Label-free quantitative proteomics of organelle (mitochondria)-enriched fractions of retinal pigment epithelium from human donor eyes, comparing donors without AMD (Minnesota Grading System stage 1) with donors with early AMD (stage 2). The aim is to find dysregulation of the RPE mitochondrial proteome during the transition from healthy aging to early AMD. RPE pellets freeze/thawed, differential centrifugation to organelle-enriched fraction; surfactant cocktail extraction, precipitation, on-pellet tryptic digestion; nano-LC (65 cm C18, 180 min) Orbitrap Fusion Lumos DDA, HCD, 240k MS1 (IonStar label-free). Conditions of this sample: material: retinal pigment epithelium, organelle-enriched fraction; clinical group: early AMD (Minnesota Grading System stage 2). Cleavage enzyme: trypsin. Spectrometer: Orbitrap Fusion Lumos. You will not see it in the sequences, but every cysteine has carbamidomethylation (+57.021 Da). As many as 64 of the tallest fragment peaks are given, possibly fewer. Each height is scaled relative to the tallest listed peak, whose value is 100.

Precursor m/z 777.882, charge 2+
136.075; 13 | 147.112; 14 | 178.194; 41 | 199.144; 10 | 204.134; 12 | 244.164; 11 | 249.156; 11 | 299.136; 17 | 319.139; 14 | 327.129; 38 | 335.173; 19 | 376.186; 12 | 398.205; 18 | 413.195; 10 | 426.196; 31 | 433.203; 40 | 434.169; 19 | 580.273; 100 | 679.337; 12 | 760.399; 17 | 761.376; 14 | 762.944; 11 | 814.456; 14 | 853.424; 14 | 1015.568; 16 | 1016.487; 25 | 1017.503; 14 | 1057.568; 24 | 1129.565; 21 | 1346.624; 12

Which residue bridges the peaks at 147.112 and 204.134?
A gap of 57.022 fits glycine (G), residue mass 57.021.

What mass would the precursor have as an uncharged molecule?
1553.749 Da [(m/z − 1.00728) × 2].

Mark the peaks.
147.112 [y1], 204.134 [y2], 335.173 [y3], 853.424 [y8], 1016.487 [y9], 1129.565 [y10], 327.129 [b4], 426.196 [b5], 299.136 [a4], 136.075 [imm(Y)]

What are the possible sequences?
1) [Gln->pyro-Glu]-QSGAVLYNSFGIMGK (prob. 99%)

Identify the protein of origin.
Bridge-like lipid transfer protein family member 1 (BLTP1, Q2LD37), residues 1907 to 1921.

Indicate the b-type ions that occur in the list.
b4 and b5.